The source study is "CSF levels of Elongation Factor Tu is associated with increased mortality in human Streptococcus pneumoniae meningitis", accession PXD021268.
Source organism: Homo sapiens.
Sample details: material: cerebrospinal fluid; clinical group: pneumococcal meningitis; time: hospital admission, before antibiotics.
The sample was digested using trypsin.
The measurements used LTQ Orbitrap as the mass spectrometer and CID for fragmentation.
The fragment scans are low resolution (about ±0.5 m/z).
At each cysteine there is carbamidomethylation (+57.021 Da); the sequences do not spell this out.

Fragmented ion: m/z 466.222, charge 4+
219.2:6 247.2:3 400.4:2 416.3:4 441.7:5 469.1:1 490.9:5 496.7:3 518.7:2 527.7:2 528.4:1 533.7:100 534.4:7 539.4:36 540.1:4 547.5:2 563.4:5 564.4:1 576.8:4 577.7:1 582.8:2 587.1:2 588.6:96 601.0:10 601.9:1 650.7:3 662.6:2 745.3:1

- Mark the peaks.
  y4 (416.3), y5 (563.4), y9 2+ (547.5), y13 3+ (539.4), y14 3+ (588.6), b2 (247.2), b9 2+ (601.0), b10 2+ (650.7), a2 (219.2), y5 13C (564.4)

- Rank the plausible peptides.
  VFQQEHFFHVFSGPR
P(correct): 0.99

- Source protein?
  Neutrophil collagenase (MMP8, P22894), residues 427 to 441.

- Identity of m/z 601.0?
  At m/z 601.0: b9 2+, corresponding to the first 9 residues (VFQQEHFFH), charge 2+.

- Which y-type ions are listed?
  y4, y5, y9, y13 and y14.

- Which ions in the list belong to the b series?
  b2, b9 and b10.